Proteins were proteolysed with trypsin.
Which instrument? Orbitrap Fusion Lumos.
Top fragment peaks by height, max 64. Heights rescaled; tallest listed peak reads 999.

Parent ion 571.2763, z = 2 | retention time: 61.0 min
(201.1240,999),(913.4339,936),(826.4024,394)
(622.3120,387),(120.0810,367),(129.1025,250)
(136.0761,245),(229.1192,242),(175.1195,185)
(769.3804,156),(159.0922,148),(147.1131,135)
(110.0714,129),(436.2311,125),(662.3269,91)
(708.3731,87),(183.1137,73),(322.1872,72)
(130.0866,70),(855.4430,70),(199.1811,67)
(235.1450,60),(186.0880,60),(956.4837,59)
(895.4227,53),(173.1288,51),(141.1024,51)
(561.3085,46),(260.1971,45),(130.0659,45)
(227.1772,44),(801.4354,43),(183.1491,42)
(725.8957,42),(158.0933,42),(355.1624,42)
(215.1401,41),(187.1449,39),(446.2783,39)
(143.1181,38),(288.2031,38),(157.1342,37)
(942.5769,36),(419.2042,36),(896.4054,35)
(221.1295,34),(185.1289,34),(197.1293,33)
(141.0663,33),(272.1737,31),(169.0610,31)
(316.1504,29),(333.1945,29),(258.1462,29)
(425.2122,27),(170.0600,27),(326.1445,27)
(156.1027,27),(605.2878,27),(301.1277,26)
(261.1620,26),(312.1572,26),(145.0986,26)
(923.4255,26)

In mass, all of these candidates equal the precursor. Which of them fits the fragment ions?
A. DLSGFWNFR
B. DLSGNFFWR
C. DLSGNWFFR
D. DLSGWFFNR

Select A (DLSGFWNFR).

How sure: 0.99
Peaks accounted for: {"imm. F": 120.0810, "y1-NH3": 158.0933, "imm. W": 159.0922, "y1": 175.1195, "a2": 201.1240, "b2": 229.1192, "internal LSG": 258.1462, "internal WN": 301.1277, "b3": 316.1504, "y2": 322.1872, "b4-H2O": 355.1624, "y3-NH3": 419.2042, "y3": 436.2311, "y4-NH3": 605.2878, "y4": 622.3120, "y5": 769.3804, "y6": 826.4024, "y7-H2O": 895.4227, "y7-NH3": 896.4054, "y7": 913.4339}